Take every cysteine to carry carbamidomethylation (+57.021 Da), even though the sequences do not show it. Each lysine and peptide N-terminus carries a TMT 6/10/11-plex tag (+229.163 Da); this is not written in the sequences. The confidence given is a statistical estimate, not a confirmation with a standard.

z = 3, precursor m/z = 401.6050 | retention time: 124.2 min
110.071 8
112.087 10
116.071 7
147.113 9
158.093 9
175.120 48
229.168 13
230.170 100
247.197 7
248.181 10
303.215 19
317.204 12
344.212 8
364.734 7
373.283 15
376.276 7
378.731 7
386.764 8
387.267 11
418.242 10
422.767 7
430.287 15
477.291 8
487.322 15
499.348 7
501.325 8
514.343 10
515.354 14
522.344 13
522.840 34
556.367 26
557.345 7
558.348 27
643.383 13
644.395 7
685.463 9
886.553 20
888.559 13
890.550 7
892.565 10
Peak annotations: 175.12 [y1]; 387.27 [y5(2+)]; 317.20 [b1]; 430.29 [b2]; 501.33 [b3]; 558.35 [b4]; 158.09 [y1-NH3]; 515.35 [y2-NH3]; 685.46 [y4-NH3]; 112.09 [imm R-NH3]; 230.17 [whole tag]
First choice: SLAGIKR 95%
PTMs: only the fixed ones
Formula: C48[13C]8H101N13[15N]2O13
Calculated mass: 1201.7912 Da
Cleavages seen: 5 of 6
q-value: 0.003
Protein match: Suppressor of SWI4 1 homolog (Ppan, Q91YU8)
Location: 347-353
Species: Mus musculus
Observed mass: 1201.793 Da

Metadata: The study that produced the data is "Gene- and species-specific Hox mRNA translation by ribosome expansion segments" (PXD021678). Species sampled: Mus musculus. The study asks how a stem-loop in the 5' UTR of mouse Hoxa9 mRNA recruits ribosomes through rRNA expansion segment ES9S. RNA-protein complexes were pulled down with 4xS1m-aptamer fusion RNAs (Hoxa9 elements P3 and P4 in C3H/10T1/2 cell lysate; Hoxa9 IRES180 and an unrelated viral IRES in E11.5 embryo lysate) against an aptamer-only control, and quantified by TMT 6plex. The sample: strain: C3H/10T1/2; material: cell lysate; extract: 4xS1m aptamer RNA pulldown, RNase A eluate. enzyme=trypsin. How were the spectra acquired? On LTQ Orbitrap Elite, using HCD.